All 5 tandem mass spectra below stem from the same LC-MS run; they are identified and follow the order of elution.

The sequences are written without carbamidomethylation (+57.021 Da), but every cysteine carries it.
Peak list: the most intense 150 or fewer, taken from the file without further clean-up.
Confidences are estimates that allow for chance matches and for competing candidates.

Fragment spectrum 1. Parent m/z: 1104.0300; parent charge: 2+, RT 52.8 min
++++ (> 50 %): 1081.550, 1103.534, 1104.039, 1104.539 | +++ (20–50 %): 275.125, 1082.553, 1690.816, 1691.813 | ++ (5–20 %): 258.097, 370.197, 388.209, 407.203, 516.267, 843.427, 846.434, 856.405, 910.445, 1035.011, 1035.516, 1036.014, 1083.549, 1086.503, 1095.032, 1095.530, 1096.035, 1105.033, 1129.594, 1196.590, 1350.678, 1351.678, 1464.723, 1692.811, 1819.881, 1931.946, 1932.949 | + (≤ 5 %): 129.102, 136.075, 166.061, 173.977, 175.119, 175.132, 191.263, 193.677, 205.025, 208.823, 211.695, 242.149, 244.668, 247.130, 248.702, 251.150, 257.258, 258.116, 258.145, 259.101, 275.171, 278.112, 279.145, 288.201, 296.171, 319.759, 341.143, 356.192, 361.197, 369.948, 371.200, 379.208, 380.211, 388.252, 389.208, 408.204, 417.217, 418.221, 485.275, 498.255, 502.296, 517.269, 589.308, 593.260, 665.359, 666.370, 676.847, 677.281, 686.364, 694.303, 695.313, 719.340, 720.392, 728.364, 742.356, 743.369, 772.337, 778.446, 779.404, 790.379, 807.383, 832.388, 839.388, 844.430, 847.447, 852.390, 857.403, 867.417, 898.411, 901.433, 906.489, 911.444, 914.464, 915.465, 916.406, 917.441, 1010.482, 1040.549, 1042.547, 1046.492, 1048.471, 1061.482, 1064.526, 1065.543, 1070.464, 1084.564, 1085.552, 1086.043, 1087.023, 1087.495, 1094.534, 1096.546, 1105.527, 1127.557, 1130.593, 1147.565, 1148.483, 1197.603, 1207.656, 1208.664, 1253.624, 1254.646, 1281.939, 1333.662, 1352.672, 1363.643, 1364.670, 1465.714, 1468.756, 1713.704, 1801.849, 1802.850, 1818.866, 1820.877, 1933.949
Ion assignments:
* 175.119 = y1
* 417.217 = y3
* 843.427 = y7
* 914.464 = y8
* 1042.547 = y10
* 1196.590 = y12
* 1253.624 = y13
* 1350.678 = y14
* 1464.723 = y15
* 1690.816 = y17
* 1818.866 = y18
* 1931.946 = y19
* 1035.011 = y20(2+)
* 275.125 = b2
* 388.209 = b3
* 516.267 = b4
* 742.356 = b6
* 856.405 = b7
* 1010.482 = b9
* 1363.643 = b14
* 728.364 = y6-H2O
* 1081.550 = y11-H2O
* 1333.662 = y14-NH3
* 1801.849 = y18-NH3
* 901.433 = y18-NH3(2+)
* 370.197 = b3-H2O
* 498.255 = b4-H2O
* 839.388 = b7-NH3
* 247.130 = a2
* 1094.534 = p-H2O(2+)
* 1095.032 = p-NH3(2+)
* 1103.534 = p(2+)
* 242.149 = LQ internal
* 251.150 = HL internal
* 341.143 = PEN internal
* 379.208 = HLQ internal
* 371.200 = b3-H2O isotope
* 380.211 = HLQ internal isotope
* 389.208 = b3 isotope
* 418.221 = y3 isotope
* 517.269 = b4 isotope
* 844.430 = y7 isotope
* 857.403 = b7 isotope
* 915.465 = y8 isotope
* 1035.516 = y20(2+) isotope
* 1036.014 = y20(2+) 2nd isotope
* 1082.553 = y11-H2O isotope
* 1083.549 = y11-H2O 2nd isotope
* 1095.530 = p-NH3(2+) isotope
* 1096.035 = p-NH3(2+) 2nd isotope
* 1096.546 = p-NH3(2+) 3rd isotope
* 1104.039 = p(2+) isotope
* 1104.539 = p(2+) 2nd isotope
* 1105.033 = p(2+) 3rd isotope
* 1197.603 = y12 isotope
* 1351.678 = y14 isotope
* 1352.672 = y14 2nd isotope
* 1465.714 = y15 isotope
* 1691.813 = y17 isotope
* 1692.811 = y17 2nd isotope
* 1802.850 = y18-NH3 isotope
* 1819.881 = y18 isotope
* 1820.877 = y18 2nd isotope
* 1932.949 = y19 isotope
* 1933.949 = y19 2nd isotope
Suggested sequence: HHLQPENPGPGGAAPSLEQNR selected as M+1 [0.90]
Monoisotopic mass: 2205.0675 Da | Intensity explained: 81% | Bond coverage: 13 of 20 | Protein: Ribosomal RNA processing protein 1 homolog B (RRP1B, Q14684) | Organism: Homo sapiens

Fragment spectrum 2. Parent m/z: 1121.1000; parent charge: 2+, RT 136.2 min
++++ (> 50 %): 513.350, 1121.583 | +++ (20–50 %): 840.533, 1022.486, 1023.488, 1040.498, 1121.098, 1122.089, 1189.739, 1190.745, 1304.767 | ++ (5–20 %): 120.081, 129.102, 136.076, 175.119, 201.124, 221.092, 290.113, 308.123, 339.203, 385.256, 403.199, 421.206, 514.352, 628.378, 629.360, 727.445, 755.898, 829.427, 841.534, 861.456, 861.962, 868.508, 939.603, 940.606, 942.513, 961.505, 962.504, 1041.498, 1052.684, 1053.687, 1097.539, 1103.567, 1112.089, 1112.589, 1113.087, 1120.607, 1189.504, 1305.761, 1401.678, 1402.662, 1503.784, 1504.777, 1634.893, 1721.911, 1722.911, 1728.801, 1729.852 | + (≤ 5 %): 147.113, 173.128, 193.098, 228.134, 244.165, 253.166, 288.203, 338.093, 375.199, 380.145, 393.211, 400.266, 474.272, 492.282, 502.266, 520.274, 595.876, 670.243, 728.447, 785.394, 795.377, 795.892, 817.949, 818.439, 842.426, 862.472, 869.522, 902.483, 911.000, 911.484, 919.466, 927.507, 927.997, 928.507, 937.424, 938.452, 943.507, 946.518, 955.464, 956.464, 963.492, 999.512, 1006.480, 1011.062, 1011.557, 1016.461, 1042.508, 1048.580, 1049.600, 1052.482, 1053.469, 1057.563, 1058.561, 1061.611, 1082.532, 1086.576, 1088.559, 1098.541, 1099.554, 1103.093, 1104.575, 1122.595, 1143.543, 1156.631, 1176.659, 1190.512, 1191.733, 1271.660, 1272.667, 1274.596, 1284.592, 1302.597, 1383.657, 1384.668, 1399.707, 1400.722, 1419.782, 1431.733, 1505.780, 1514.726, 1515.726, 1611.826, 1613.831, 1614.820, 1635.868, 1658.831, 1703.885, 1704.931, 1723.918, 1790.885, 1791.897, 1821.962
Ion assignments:
* 147.113 = y1
* 244.165 = y2
* 400.266 = y3
* 513.350 = y4
* 628.378 = y5
* 727.445 = y6
* 840.533 = y7
* 939.603 = y8
* 1052.684 = y9
* 1189.739 = y10
* 1304.767 = y11
* 1419.782 = y12
* 1634.893 = y15
* 817.949 = y15(2+)
* 1721.911 = y16
* 861.456 = y16(2+)
* 911.000 = y17(2+)
* 1011.062 = y19(2+)
* 221.092 = b2
* 308.123 = b3
* 421.206 = b4
* 520.274 = b5
* 937.424 = b10
* 1189.504 = b12
* 1302.597 = b13
* 1401.678 = b14
* 1514.726 = b15
* 1613.831 = b16
* 999.512 = b19(2+)
* 129.102 = y1-H2O
* 1703.885 = y16-H2O
* 902.483 = y17-NH3(2+)
* 290.113 = b3-H2O
* 403.199 = b4-H2O
* 502.266 = b5-H2O
* 1284.592 = b13-H2O
* 1383.657 = b14-H2O
* 193.098 = a2
* 393.211 = a4
* 492.282 = a5
* 1274.596 = a13
* 1112.089 = p-H2O(2+)
* 1112.589 = p-NH3(2+)
* 1121.098 = p(2+)
* 173.128 = SL-CO internal
* 201.124 = SL internal
* 136.076 = imm Y
* 514.352 = y4 isotope
* 728.447 = y6 isotope
* 841.534 = y7 isotope
* 861.962 = y16(2+) isotope
* 940.606 = y8 isotope
* 1011.557 = y19(2+) isotope
* 1053.687 = y9 isotope
* 1113.087 = p-NH3(2+) isotope
* 1190.512 = b12 isotope
* 1190.745 = y10 isotope
* 1305.761 = y11 isotope
* 1384.668 = b14-H2O isotope
* 1515.726 = b15 isotope
* 1722.911 = y16 isotope
* 1723.918 = y16 2nd isotope
Suggested sequence: GYSLVSGGTDN(deam)HLVLVDLRPK [0.90]
Monoisotopic mass: 2240.1801 Da | Intensity explained: 51% | Bond coverage: 17 of 20 | Protein: Serine hydroxymethyltransferase, mitochondrial (SHMT2, P34897) | Organism: Homo sapiens

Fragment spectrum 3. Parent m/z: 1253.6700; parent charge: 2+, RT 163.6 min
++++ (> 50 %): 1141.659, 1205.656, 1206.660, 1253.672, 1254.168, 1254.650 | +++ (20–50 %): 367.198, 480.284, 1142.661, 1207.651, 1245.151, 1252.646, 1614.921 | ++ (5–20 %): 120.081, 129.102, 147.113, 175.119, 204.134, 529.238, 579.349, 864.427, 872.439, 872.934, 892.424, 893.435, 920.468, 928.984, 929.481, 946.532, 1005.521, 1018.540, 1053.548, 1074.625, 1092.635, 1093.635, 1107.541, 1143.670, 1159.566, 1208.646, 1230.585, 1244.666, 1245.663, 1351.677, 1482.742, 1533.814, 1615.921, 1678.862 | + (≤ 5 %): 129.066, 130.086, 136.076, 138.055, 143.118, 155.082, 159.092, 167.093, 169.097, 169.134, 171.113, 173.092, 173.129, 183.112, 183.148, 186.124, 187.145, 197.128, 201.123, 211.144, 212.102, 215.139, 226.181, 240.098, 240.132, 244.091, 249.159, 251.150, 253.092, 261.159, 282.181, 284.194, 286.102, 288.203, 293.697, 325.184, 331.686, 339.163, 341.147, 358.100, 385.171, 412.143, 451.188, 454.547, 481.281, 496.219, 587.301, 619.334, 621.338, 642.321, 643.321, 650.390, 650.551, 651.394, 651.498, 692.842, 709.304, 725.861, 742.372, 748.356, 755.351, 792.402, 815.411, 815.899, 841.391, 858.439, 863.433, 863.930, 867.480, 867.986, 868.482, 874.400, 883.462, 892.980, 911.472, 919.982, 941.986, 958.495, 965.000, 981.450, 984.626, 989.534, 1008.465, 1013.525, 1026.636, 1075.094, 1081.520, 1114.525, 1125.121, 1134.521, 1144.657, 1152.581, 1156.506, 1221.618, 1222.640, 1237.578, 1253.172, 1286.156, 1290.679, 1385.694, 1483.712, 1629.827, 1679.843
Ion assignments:
* 147.113 = y1
* 204.134 = y2
* 367.198 = y3
* 480.284 = y4
* 579.349 = y5
* 650.390 = y6
* 1614.921 = y16
* 989.534 = y19(2+)
* 1125.121 = y22(2+)
* 755.351 = b7
* 892.424 = b8
* 1159.566 = b11
* 1629.827 = b16
* 815.411 = b16(2+)
* 872.439 = b17(2+)
* 928.984 = b18(2+)
* 129.102 = y1-H2O
* 130.086 = y1-NH3
* 186.124 = y2-H2O
* 867.480 = y17-H2O(2+)
* 240.098 = b2-H2O
* 341.147 = b3-H2O
* 874.400 = b8-H2O
* 642.321 = b13-H2O(2+)
* 1385.694 = b14-NH3
* 692.842 = b14-H2O(2+)
* 863.433 = b17-H2O(2+)
* 863.930 = b17-NH3(2+)
* 919.982 = b18-H2O(2+)
* 920.468 = b18-NH3(2+)
* 1005.521 = b20-NH3(2+)
* 864.427 = a8
* 1244.666 = p-H2O(2+)
* 1245.151 = p-NH3(2+)
* 1253.672 = p(2+)
* 136.076 = imm Y
* 651.394 = y6 isotope
* 867.986 = y17-H2O(2+) isotope
* 868.482 = y17-H2O(2+) 2nd isotope
* 872.934 = b17(2+) isotope
* 893.435 = b8 isotope
* 929.481 = b18(2+) isotope
* 1245.663 = p-NH3(2+) isotope
* 1254.168 = p(2+) isotope
* 1615.921 = y16 isotope
Suggested sequence: EQTLGPEHPAVAATLNNLAVLYGK [0.99]
Monoisotopic mass: 2505.3227 Da | Intensity explained: 42% | Bond coverage: 13 of 23 | Protein: Kinesin light chain 3 (KLC3, Q6P597) | Organism: Homo sapiens

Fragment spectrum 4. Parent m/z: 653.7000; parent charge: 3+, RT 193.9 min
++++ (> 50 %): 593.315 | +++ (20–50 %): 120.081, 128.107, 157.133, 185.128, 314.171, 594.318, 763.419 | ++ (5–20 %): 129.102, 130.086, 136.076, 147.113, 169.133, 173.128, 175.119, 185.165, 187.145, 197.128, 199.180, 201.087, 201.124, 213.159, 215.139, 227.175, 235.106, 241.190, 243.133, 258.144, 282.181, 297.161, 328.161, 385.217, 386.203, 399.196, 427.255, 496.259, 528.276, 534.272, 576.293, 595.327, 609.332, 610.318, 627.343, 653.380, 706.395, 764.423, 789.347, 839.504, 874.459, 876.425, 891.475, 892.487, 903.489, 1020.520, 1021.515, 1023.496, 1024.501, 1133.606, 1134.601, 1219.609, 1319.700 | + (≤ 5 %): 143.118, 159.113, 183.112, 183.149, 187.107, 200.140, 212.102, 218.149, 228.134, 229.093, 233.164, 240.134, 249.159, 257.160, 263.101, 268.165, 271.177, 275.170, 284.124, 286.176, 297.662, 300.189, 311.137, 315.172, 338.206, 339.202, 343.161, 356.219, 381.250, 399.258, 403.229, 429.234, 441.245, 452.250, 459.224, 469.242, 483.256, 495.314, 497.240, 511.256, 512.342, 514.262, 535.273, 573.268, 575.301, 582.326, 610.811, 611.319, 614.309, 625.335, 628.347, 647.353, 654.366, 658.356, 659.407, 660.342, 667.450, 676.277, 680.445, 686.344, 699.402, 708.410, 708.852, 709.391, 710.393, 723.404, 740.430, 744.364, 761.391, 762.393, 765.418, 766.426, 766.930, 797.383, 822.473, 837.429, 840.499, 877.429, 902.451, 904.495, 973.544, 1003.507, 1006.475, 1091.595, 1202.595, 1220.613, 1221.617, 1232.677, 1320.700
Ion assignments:
* 175.119 = y1
* 496.259 = y4
* 593.315 = y5
* 297.161 = y5(2+)
* 706.395 = y6
* 763.419 = y7
* 891.475 = y8
* 1020.520 = y9
* 1133.606 = y10
* 1232.677 = y11
* 1319.700 = y12
* 185.128 = b2
* 314.171 = b3
* 427.255 = b4
* 575.301 = y5-H2O
* 576.293 = y5-NH3
* 874.459 = y8-NH3
* 157.133 = a2
* 286.176 = a3
* 399.258 = a4
* 268.165 = GLP internal
* 282.181 = LVS-H2O internal
* 300.189 = LVS internal
* 338.206 = ELL-H2O internal
* 356.219 = ELL internal
* 429.234 = SVLE internal
* 297.662 = y5(2+) isotope
* 315.172 = b3 isotope
* 594.318 = y5 isotope
* 764.423 = y7 isotope
* 1021.515 = y9 isotope
* 1134.601 = y10 isotope
* 1320.700 = y12 isotope
Suggested sequence: LAELLVSVLEQGLPPSHR selected as M+1 [0.90]
Monoisotopic mass: 1957.0997 Da | Intensity explained: 40% | Bond coverage: 13 of 17 | Protein: Chaperone Ric-8A (RIC8A, Q9NPQ8) | Organism: Homo sapiens

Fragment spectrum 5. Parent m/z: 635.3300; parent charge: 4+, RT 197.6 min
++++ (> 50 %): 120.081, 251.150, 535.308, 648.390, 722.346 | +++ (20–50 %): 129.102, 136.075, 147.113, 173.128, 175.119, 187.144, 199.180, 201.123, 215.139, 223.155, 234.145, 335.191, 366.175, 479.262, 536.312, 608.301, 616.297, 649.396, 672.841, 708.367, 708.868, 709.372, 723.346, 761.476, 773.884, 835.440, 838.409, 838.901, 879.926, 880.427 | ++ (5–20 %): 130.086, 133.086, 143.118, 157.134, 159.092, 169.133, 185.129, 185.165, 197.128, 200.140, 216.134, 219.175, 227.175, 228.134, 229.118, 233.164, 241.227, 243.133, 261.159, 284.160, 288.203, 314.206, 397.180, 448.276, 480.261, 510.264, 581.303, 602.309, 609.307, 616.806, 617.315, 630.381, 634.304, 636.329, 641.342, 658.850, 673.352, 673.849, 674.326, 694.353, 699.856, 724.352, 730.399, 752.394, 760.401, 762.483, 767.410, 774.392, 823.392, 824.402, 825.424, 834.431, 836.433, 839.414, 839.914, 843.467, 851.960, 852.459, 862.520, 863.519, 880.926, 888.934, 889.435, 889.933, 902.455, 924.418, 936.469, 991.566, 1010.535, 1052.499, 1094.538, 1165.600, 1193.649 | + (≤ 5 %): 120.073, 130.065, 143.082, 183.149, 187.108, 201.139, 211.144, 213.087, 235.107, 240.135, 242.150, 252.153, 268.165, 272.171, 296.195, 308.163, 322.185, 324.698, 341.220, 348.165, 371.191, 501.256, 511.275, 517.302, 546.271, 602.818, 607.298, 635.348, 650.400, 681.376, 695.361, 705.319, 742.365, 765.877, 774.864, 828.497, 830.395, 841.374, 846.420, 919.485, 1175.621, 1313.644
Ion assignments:
* 147.113 = y1
* 234.145 = y2
* 335.191 = y3
* 448.276 = y4
* 535.308 = y5
* 648.390 = y6
* 324.698 = y6(2+)
* 761.476 = y7
* 862.520 = y8
* 991.566 = y9
* 1193.649 = y11
* 851.960 = y16(2+)
* 251.150 = b2
* 366.175 = b3
* 479.262 = b4
* 240.135 = b4(2+)
* 608.301 = b5
* 722.346 = b6
* 835.440 = b7
* 936.469 = b8
* 1094.538 = b10
* 616.297 = b11(2+)
* 672.841 = b12(2+)
* 708.367 = b13(2+)
* 773.884 = b14(2+)
* 838.409 = b15(2+)
* 888.934 = b16(2+)
* 129.102 = y1-H2O
* 130.086 = y1-NH3
* 216.134 = y2-H2O
* 159.092 = y3-H2O(2+)
* 517.302 = y5-H2O
* 630.381 = y6-H2O
* 1175.621 = y11-H2O
* 348.165 = b3-H2O
* 705.319 = b6-NH3
* 510.264 = b9-H2O(2+)
* 607.298 = b11-H2O(2+)
* 699.856 = b13-NH3(2+)
* 879.926 = b16-H2O(2+)
* 223.155 = a2
* 694.353 = a6
* 157.134 = LA-CO internal
* 173.128 = LS-CO internal
* 185.129 = LA internal
* 187.144 = IT-CO internal
* 197.128 = IT-H2O internal
* 199.180 = LL-CO internal
* 200.140 = NI-CO internal
* 201.123 = LS internal
* 215.139 = IT internal
* 227.175 = LL internal
* 228.134 = NI internal
* 229.118 = LD internal
* 243.133 = LE internal
* 296.195 = LLS-H2O internal
* 314.206 = LLS internal
* 322.185 = HLA internal
* 397.180 = TTGH internal
* 252.153 = b2 isotope
* 480.261 = b4 isotope
* 536.312 = y5 isotope
* 609.307 = b5 isotope
* 649.396 = y6 isotope
* 650.400 = y6 2nd isotope
* 695.361 = a6 isotope
* 708.868 = b13(2+) isotope
* 709.372 = b13(2+) 2nd isotope
* 723.346 = b6 isotope
* 724.352 = b6 2nd isotope
* 762.483 = y7 isotope
* 774.392 = b14(2+) isotope
* 852.459 = y16(2+) isotope
* 863.519 = y8 isotope
* 880.427 = b16-H2O(2+) isotope
* 880.926 = b16-H2O(2+) 2nd isotope
* 889.435 = b16(2+) isotope
* 889.933 = b16(2+) 2nd isotope
Suggested sequence: HLDLENITTGHLAMETLLSLTSK selected as M+1 [0.90]
Monoisotopic mass: 2536.3207 Da | Intensity explained: 71% | Bond coverage: 20 of 22 | Protein: Wings apart-like protein homolog (WAPL, Q7Z5K2) | Organism: Homo sapiens

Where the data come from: The sample under study is from Homo sapiens. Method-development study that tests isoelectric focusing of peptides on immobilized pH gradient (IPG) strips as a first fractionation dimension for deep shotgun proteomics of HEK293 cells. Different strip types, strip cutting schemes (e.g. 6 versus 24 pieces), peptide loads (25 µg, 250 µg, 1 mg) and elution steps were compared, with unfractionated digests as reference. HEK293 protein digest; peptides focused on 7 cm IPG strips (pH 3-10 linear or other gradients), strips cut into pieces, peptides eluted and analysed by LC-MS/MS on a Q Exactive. Recorded for this sample: run type: fraction series; strain: HEK293; material: cells; dose: 250 µg peptide; fraction: 04. Protease for the digest: trypsin. MS2 fragmentation method: HCD.